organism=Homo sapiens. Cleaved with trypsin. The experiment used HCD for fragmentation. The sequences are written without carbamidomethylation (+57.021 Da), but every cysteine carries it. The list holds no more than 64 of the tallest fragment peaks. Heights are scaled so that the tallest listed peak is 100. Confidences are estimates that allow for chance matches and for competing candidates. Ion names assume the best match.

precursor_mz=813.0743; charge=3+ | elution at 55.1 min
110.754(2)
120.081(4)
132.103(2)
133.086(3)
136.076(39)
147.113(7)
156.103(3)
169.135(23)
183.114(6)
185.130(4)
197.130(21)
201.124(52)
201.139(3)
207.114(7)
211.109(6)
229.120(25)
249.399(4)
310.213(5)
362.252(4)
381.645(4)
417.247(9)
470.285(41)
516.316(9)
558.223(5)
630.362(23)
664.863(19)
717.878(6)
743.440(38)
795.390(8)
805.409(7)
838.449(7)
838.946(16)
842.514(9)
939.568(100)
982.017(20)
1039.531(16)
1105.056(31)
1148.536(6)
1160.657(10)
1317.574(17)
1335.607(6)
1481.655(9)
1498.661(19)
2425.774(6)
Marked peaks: 147.113 is y1 +K; 417.247 is y4 +NGV; 516.316 is y5 +V; 630.362 is y6 +N; 743.440 is y7 +L; 842.514 is y8 +V; 939.568 is y9 +P; 470.285 is y9++; 838.449 is y15++; 982.017 is y17++ +TW; 1039.531 is y18++ +D; 1105.056 is y19++ +M; 229.120 is b2 +EV; 1335.607 is b11; 1498.661 is b12 +Y; 211.109 is b2-H2O; 558.223 is b5-H2O; 1317.574 is b11-H2O; 201.124 is a2; 169.135 is internal PV-CO; 197.130 is internal PV; 310.213 is internal PVL; 136.076 is imm. Y
ID: EVMDTWTRQMGYPVLNVNGVK (prob. 99%)
Modifications: none | Theoretical neutral mass: 2436.1930 Da | Precursor error: +3.3 ppm | From protein: Glutamyl aminopeptidase (ENPEP, Q07075) | Protein positions: 533-553 | Species: Homo sapiens | Precursor neutral mass: 2436.201 Da